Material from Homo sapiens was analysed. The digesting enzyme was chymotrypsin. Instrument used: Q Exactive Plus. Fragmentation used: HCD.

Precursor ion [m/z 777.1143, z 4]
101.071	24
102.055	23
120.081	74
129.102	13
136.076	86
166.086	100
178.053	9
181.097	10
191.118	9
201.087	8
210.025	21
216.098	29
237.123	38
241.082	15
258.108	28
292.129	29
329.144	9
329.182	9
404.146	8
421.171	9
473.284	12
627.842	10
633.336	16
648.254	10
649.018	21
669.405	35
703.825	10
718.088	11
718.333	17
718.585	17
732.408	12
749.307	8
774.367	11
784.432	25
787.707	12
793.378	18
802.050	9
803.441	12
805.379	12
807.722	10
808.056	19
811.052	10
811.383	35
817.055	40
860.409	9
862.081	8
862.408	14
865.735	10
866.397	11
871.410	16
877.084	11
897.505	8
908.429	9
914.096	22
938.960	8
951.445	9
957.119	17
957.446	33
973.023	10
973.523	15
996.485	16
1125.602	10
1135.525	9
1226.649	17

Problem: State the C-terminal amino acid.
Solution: F = phenylalanine.

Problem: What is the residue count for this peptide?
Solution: A total of 27 residues.

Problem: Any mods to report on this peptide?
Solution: Yes, this peptide carries carbamidomethylation on C8.

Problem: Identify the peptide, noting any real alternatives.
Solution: RYLAEVAC[Carbamidomethyl]GDDRKQTIDNSQGAYQEAF
Probability: 0.99

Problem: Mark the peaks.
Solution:
101.071 imm. Q
102.055 imm. E
120.081 imm. F
136.076 imm. Y
166.086 y1
201.087 internal-AE
216.098 internal-SQ
237.123 y2
258.108 internal-QE
292.129 internal-YQ
329.144 internal-QEA
421.171 internal-YQE
633.336 b5
703.825 b12 2+
732.408 b6
774.367 b20 3+
793.378 b21 3+
803.441 b7
817.055 b22 3+
871.410 b23 3+
914.096 b24 3+
957.119 b25 3+
957.446 b25 3+ isotope
996.485 b17 2+
1135.525 b10

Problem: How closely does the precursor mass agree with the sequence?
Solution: A theoretical m/z of 777.1137 puts the error at +0.7 ppm.

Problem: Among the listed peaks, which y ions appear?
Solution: y1 and y2.

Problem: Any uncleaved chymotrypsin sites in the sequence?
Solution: 3 skipped, after Y2, L3 and Y23.